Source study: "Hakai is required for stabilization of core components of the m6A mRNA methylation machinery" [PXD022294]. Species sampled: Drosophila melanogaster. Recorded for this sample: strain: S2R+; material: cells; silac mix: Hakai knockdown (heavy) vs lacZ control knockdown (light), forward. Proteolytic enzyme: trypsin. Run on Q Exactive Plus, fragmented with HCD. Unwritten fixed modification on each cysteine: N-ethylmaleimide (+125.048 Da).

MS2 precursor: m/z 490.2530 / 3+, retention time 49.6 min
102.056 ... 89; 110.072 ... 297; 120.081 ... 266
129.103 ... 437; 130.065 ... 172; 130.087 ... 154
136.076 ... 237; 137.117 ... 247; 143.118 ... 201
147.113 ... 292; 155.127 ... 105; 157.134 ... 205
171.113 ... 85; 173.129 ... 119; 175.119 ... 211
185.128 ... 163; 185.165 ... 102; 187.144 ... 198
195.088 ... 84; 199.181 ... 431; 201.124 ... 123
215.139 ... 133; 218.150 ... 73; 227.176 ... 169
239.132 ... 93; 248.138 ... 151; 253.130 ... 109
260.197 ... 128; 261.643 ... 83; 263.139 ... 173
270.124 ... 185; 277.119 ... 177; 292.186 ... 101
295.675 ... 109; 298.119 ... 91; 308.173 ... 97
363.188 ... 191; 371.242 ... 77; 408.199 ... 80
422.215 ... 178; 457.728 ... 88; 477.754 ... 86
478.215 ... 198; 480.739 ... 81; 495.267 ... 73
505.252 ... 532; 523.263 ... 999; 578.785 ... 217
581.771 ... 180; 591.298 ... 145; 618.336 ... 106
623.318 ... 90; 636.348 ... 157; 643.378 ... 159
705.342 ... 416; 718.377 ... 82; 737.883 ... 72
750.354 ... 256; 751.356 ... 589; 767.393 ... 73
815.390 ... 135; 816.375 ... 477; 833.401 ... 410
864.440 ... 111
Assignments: 147.113 [y1 +K], 363.188 [y3 +SE], 478.215 [y4 +D], 591.298 [y5 +L], 705.342 [y6 +N], 833.401 [y7 +Q], 195.088 [b2 +HG], 308.173 [b3 +I], 422.215 [b4 +N], 523.263 [b5 +T], 636.348 [b6 +L], 129.103 [y1-H2O], 130.087 [y1-NH3], 815.390 [y7-H2O], 816.375 [y7-NH3], 408.199 [y7-H2O++], 505.252 [b5-H2O], 253.130 [b5-H2O++], 618.336 [b6-H2O], 495.267 [a5], 143.118 [int. GI-CO], 171.113 [int. GI], 187.144 [int. TL-CO], 215.139 [int. TL], 102.056 [E immonium], 110.072 [H immonium]
Assignment: HGINTLQNLDSEK
Confidence: 0.99
Molecular formula: C61H101N19O23 | Precursor mass error: +3.7 ppm | Matched intensity: 51%